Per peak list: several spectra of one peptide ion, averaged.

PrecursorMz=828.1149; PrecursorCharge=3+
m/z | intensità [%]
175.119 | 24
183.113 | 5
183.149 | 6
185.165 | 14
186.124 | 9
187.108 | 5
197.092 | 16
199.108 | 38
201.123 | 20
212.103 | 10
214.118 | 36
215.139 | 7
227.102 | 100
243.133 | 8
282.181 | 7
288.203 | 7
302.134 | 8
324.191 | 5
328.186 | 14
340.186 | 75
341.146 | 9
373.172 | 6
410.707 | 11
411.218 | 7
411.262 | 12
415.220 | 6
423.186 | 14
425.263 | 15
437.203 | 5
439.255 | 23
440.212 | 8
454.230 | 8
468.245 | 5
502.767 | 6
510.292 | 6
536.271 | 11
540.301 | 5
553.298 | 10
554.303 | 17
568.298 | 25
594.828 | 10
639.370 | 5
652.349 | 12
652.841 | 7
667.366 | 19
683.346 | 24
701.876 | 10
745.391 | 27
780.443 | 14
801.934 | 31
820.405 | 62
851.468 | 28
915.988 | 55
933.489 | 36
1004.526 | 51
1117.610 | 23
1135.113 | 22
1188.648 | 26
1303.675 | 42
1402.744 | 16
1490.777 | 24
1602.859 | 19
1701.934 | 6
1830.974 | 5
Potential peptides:
  VNPELVEVLSVDALAIHEEHLR (confidence 0.99)
Chemical formula: C110H180N30O35 | Calculated monoisotopic mass: 2481.3227 Da | Intensity explained: 89% | From protein: Glutamate synthase [NADPH] large chain (gltB, P09831) | Location: 1407-1428 | Taxon: Escherichia coli | Stretches of unproven order: V1-N2, P3-E4
Annotation: 227.10 internal-PE | 340.19 internal-PEL | 820.41 y6+ | 915.99 y16++ | 1004.53 y8+ | 1303.68 y11+ | 199.11 internal-PE-CO | 214.12 b2+ | 933.49 y7+ | 801.93 y14++ | 851.47 y15++ | 745.39 y13++ | 1188.65 y10+ | 568.30 internal-PELVE | 683.35 y5+ | 175.12 y1+ | 1117.61 y9+ | 439.26 internal-PELV | 1135.11 y20++ | 201.12 internal-LS | 667.37 internal-PELVEV | 1602.86 y14+ | 554.30 y4+ | 1402.74 y12+ | 197.09 b2-NH3+ | 425.26 y3+ | 328.19 internal-VEV | 423.19 b4-NH3+ | 410.71 y6++ | 536.27 b5-NH3+ | 553.30 b5+ | 701.88 y12++ | 212.10 internal-NP | 594.83 y10++ | 186.12 a2+ | 341.15 internal-NPE | 302.13 internal-SVD | 440.21 b4+ | 454.23 internal-NPEL | 243.13 internal-EL | 288.20 y2+ | 215.14 internal-EL-CO | 415.22 internal-LSVD | 373.17 internal-SVDA | 1701.93 y15+ | 502.77 y8++ | 1830.97 y16+ | 183.11 internal-LS-H2O | 187.11 internal-SV

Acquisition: The biological material was derived from Escherichia coli. The peptide ions were fragmented by HCD.